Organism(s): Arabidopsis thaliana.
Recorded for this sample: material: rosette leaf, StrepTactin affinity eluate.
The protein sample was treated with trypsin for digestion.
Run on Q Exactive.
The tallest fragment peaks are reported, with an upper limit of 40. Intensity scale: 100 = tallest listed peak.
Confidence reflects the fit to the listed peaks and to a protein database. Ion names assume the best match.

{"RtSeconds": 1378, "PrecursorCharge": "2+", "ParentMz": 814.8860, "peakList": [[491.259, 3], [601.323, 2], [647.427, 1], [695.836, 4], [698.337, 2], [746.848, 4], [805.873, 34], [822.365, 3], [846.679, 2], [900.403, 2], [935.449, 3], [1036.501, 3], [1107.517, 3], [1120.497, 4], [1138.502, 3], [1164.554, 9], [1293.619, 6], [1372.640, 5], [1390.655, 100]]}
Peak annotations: 491.259 y4, 822.365 y7 +ESD, 935.449 y8 +L, 1036.501 y9 +T, 1107.517 y10 +A, 1164.554 y11 +G, 1293.619 y12 +E, 1390.655 y13 +P, 695.836 y13^2, 1138.502 b11, 1372.640 y13-H2O, 1120.497 b11-H2O, 805.873 p-H2O^2
Best candidate: HTPEGATLESDWSAK [99%]
Chemical formula: C70H105N19O26
Monoisotopic mass: 1627.7478 Da
Intensity explained: 94%
Backbone bonds with an ion: 8 of 14
Residues the ladder does not order: H1-T2, E9-D11, W12-K15